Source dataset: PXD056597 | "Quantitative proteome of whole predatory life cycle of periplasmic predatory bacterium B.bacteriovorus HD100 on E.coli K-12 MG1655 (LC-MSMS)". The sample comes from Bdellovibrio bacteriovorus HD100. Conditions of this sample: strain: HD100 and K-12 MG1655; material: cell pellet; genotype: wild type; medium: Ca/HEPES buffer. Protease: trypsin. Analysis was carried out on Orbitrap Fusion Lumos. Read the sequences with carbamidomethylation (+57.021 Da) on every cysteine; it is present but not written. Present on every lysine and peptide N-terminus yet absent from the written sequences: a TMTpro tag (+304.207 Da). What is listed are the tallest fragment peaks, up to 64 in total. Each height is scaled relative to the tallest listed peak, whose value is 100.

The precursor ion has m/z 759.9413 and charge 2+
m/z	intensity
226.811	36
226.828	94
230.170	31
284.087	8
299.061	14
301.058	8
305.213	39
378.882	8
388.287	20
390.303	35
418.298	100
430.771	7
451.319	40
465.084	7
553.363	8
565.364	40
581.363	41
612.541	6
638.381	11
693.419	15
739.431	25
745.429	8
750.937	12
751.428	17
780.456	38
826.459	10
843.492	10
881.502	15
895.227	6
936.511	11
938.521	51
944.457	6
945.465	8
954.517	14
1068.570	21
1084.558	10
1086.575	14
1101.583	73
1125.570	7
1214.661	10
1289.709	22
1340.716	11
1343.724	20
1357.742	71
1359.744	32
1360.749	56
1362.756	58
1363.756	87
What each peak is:
  451.319 y(1)
  565.364 y(2)
  693.419 y(3)
  780.456 y(4)
  881.502 y(5)
  938.521 y(6)
  1101.583 y(7)
  418.298 b(1)
  581.363 b(2)
  638.381 b(3)
  739.431 b(4)
  826.459 b(5)
  954.517 b(6)
  1068.570 b(7)
  1084.558 y(7)-NH3
  936.511 b(6)-H2O
  390.303 a(1)
  553.363 a(2)
  750.937 parent-H2O++
  751.428 parent-NH3++
  305.213 intact tag
Interpretation: IYGTSQNK
Match confidence: 99%
Mods: only the fixed ones; Intensity explained: 48%; Bonds covered: 7 of 7; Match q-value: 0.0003; Taxon: Bdellovibrio bacteriovorus; Neutral mass: 1517.868 Da; Stretches of unproven order: none